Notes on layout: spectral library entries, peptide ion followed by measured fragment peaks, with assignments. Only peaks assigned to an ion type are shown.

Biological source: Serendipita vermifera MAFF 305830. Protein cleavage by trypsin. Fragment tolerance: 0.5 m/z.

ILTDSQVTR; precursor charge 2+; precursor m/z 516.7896
(199.3,46) (a(2))
(227.2,62) (b(2))
(276.4,29) (y(2))
(328.3,21) (b(3))
(375.4,32) (y(3))
(507.9,999) (precursor-H2O(2+))
(590.4,32) (y(5))
(705.4,54) (y(6))
(706.5,13) (y(6) isotope)
(806.5,413) (y(7))
(807.6,67) (y(7) isotope)
Conf.: firm